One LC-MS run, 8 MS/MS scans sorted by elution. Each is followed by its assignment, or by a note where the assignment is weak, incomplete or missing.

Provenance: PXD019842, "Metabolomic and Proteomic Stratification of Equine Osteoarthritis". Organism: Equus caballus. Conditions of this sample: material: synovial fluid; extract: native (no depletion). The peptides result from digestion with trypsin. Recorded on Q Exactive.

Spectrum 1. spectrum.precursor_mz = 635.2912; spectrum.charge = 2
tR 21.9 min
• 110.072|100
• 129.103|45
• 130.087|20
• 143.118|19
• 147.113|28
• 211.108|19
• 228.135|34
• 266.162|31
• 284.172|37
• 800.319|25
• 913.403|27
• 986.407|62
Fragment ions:
147.11: y1
284.17: y2
800.32: y6
913.40: y7
228.14: b2
986.41: b8
129.10: y1-18
130.09: y1-17
266.16: y2-18
211.11: b2-17
110.07: immonium H
Proposed sequence: LNEISYEDHK plus a sodium ion in place of a proton (+21.982 Da), site not determined
Probability: 90%

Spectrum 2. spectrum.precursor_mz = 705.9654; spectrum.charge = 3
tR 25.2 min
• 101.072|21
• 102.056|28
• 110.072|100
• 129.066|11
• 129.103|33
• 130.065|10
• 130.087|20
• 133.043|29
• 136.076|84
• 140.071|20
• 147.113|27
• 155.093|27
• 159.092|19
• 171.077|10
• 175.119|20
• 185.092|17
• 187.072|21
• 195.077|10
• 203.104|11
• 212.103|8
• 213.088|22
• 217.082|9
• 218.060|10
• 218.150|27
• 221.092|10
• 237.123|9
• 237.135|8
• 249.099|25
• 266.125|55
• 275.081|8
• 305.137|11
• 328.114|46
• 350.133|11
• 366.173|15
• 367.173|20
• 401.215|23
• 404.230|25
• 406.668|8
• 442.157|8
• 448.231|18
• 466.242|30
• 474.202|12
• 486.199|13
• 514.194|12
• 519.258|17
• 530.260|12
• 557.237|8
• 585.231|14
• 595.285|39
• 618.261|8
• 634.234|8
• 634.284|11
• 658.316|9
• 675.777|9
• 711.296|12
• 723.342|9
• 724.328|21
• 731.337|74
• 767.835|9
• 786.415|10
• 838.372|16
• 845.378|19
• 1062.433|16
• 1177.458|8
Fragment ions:
147.11: y1
218.15: y2
404.23: y3
519.26: y4
634.28: y5
731.34: y6
366.17: y6^2
845.38: y7
1062.43: y9
1177.46: y10
266.13: b2
367.17: b3
466.24: b4
595.29: b5
723.34: b6
838.37: b7
129.10: y1-18
130.09: y1-17
249.10: b2-17
448.23: b4-18
185.09: int PD-28
212.10: int NP
213.09: int PD
217.08: int N[Deamidated]T
218.06: int GC[Carbamidomethyl]
275.08: int C[Carbamidomethyl]N
328.11: int PDD
442.16: int NPDD
514.19: int PDDW
585.23: int PDDWA
101.07: immonium Q
102.06: immonium E
110.07: immonium H
133.04: immonium C(cam)
159.09: immonium W
Proposed sequence: HQTVEQN[Deamidated]TDGC[Carbamidomethyl]NPDDWAK
Probability: 60%
Alternative assignments: HQTVEQ[Deamidated]NTDGC[Carbamidomethyl]NPDDWAK 35%

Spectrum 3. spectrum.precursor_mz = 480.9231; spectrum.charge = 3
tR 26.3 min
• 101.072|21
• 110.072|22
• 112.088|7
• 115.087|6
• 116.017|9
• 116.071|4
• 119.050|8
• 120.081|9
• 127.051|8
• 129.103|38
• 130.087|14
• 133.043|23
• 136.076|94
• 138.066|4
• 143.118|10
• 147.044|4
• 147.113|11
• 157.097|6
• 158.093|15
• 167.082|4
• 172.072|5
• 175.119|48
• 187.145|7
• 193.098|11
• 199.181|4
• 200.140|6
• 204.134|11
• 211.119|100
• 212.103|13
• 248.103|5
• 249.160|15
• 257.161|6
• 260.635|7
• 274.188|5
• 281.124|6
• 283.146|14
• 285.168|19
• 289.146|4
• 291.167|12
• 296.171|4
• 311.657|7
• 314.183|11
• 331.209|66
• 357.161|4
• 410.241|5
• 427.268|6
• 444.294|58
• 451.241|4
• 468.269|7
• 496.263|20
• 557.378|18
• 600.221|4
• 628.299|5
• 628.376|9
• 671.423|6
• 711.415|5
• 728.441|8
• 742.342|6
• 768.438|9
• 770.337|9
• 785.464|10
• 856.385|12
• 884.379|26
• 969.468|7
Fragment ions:
175.12: y1
274.19: y2
331.21: y3
444.29: y4
557.38: y5
671.42: y6
728.44: y7
785.46: y8
285.17: b2
496.26: b4
357.16: b6^2
770.34: b7
884.38: b8
158.09: y1-17
257.16: y2-17
314.18: y3-17
427.27: y4-17
711.42: y7-17
768.44: y8-17
101.07: a1
468.27: a4
742.34: a7
856.39: a8
600.22: int PNC[Carbamidomethyl]GGN
112.09: immonium R-17
133.04: immonium C(cam)
Proposed sequence: [Carbamidomethyl]-ARPNC[Carbamidomethyl]GGNLLGVR
Probability: 75%

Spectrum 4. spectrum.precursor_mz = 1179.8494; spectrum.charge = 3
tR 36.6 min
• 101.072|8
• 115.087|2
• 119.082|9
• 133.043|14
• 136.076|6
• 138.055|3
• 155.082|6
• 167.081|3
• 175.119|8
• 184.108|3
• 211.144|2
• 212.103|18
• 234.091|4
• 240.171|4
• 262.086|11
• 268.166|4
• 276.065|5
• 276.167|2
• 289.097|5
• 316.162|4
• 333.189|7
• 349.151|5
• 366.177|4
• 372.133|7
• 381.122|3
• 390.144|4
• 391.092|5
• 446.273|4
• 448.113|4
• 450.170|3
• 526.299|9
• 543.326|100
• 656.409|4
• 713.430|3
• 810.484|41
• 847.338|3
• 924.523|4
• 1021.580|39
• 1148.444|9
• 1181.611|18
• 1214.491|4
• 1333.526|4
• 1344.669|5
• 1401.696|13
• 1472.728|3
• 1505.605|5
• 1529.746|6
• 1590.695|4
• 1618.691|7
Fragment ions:
175.12: y1
276.17: y2
333.19: y3
446.27: y4
543.33: y5
656.41: y6
713.43: y7
810.48: y8
924.52: y9
1021.58: y10
1181.61: y11
1344.67: y12
1401.70: y13
1472.73: y14
1529.75: y15
262.09: b2
390.14: b3
847.34: b7
1148.44: b9
1333.53: b11
1505.61: b13
1618.69: b14
316.16: y3-17
526.30: y5-17
372.13: b3-18
234.09: a2
1590.70: a14
155.08: int PG
184.11: int PN-28
211.14: int IP
212.10: int PN
268.17: int PGI
276.07: int C[Carbamidomethyl]D
289.10: int C[Carbamidomethyl]Q
349.15: int GAGY
366.18: int PNPG
381.12: int GYC[Carbamidomethyl]
391.09: int C[Carbamidomethyl]DD
448.11: int C[Carbamidomethyl]DDG
101.07: immonium Q
133.04: immonium C(cam)
136.08: immonium Y
Proposed sequence: TC[Carbamidomethyl]QEN[Deamidated]GRWDGQTAIC[Carbamidomethyl]DDGAGYC[Carbamidomethyl]PNPGIPLGTR
Probability: 95%
Mods: carbamidomethylation on C2, deamidation on N5, carbamidomethylation on C15 and carbamidomethylation on C22
Formula: C145H221N45O53S3
Monoisotopic mass: 3536.5144 Da
Matched intensity: 93%
Cleavages seen: 22 of 31
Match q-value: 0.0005

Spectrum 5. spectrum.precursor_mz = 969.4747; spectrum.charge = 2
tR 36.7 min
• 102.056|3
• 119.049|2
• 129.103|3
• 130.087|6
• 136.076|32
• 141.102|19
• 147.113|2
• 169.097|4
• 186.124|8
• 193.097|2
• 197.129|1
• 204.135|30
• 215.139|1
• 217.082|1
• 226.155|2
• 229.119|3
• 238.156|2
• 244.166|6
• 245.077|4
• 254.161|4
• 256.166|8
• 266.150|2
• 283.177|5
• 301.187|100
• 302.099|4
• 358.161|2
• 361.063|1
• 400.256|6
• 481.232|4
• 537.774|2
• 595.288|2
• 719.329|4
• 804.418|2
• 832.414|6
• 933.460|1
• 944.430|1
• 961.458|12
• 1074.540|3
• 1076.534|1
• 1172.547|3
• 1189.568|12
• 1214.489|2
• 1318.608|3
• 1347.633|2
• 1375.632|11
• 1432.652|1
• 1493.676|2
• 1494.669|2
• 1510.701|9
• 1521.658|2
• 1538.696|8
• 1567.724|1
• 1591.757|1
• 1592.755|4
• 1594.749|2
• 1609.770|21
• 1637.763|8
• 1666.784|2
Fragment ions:
147.11: y1
204.14: y2
1609.77: y16
1666.78: y17
1432.65: b15
129.10: y1-18
130.09: y1-17
186.12: y2-18
1076.53: y11-18
1591.76: y16-18
1592.76: y16-17
244.17: a3
102.06: immonium E
Proposed sequence: ASLGSLEGEAEAETSSSKGK
Probability: 30%

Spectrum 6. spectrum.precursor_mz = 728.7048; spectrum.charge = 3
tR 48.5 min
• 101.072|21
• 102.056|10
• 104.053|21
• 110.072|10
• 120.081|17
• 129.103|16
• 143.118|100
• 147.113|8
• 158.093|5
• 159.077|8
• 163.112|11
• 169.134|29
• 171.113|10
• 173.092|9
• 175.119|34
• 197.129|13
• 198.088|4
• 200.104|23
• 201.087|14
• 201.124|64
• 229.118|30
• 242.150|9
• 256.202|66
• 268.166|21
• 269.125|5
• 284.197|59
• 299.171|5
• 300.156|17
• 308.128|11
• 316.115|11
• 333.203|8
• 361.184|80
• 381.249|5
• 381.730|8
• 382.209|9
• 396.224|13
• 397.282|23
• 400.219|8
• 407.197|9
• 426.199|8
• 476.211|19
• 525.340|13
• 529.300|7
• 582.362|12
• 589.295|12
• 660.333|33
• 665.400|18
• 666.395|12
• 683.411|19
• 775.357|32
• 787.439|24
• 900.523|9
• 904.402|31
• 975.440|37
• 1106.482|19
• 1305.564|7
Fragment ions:
175.12: y1
361.18: y3
476.21: y4
589.30: y5
660.33: y6
775.36: y7
904.40: y8
975.44: y9
1106.48: y10
171.11: b1
284.20: b2
397.28: b3
525.34: b4
582.36: b5
683.41: b6
158.09: y1-17
665.40: b6-18
143.12: a1
256.20: a2
159.08: int GT
169.13: int PV-28
173.09: int AE-28
197.13: int PV
200.10: int AQ
201.09: int AE
201.12: int ID-28
229.12: int ID
242.15: int LQ
268.17: int PVA
299.17: int LQG
300.16: int DAI
316.12: int AED
396.22: int PVAQ
400.22: int LQGT
101.07: immonium Q
102.06: immonium E
104.05: immonium M
Proposed sequence: [Carbamidomethyl]-ILLQGTPVAQMAEDAIDGER
Probability: 90%
Mods: carbamidomethylation on the N-terminus
Formula: C92H154N26O33S
Monoisotopic mass: 2183.0892 Da
Matched intensity: 83%
Cleavages seen: 15 of 19
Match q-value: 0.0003

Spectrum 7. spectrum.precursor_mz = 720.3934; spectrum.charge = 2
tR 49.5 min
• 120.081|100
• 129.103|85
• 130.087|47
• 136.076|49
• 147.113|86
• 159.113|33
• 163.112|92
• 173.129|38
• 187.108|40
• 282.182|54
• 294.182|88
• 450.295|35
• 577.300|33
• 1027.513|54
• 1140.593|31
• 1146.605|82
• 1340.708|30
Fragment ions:
147.11: y1
294.18: y2
577.30: y5
1027.51: y9
1140.59: y10
1340.71: y12
187.11: b2
1146.61: b11
129.10: y1-18
130.09: y1-17
282.18: b3-18
159.11: a2
120.08: immonium F
Proposed sequence: VSLLSDLLPADFK with a sodium ion in place of a proton (+21.982 Da); the site is not settled
Probability: 90%

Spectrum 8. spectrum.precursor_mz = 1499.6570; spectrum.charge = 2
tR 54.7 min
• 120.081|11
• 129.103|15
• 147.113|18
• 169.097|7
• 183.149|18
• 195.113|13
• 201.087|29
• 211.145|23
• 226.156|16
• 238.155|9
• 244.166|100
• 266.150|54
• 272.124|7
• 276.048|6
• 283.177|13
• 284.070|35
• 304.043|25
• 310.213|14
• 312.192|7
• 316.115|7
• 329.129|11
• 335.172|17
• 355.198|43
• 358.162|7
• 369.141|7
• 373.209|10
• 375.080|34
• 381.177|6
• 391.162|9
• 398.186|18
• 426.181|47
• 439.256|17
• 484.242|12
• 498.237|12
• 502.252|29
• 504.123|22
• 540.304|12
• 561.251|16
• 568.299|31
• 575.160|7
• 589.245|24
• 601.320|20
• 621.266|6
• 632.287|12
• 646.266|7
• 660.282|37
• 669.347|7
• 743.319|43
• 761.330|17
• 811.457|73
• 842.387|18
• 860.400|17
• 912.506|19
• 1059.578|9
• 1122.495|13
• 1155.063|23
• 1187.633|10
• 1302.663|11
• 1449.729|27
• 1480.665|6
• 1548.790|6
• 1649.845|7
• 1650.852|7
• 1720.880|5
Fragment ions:
147.11: y1
244.17: y2
373.21: y3
502.25: y4
601.32: y5
811.46: y7
912.51: y8
1059.58: y9
1187.63: y10
1302.66: y11
1449.73: y12
1548.79: y13
1649.85: y14
1720.88: y15
1155.06: y20^2
304.04: b2
375.08: b3
504.12: b4
575.16: b5
129.10: y1-18
226.16: y2-18
355.20: y3-18
484.24: y4-18
276.05: a2
169.10: int PA
183.15: int PL-28
195.11: int PP
201.09: int AE
211.15: int PL
266.15: int PPA
272.12: int AEA
310.21: int PLV
312.19: int TPL
316.12: int EAD
329.13: int PAC[Carbamidomethyl]
358.16: int VEE
381.18: int ADPP
391.16: int FDQ
426.18: int PPAC[Carbamidomethyl]
439.26: int PLVE
568.30: int PLVEE
589.25: int PPAC[Carbamidomethyl]Y
660.28: int PPAC[Carbamidomethyl]YA
120.08: immonium F
1650.85: y14 isotope
Proposed sequence: C[Pyro-carbamidomethyl]C[Carbamidomethyl]AEADPPAC[Carbamidomethyl]YATVFDQFTPLVEEPK
Probability: 90%
Mods: cyclised carbamidomethylation on C1, carbamidomethylation on C2 and carbamidomethylation on C10
Monoisotopic mass: 2997.2871 Da
Matched intensity: 76%
Cleavages seen: 19 of 25
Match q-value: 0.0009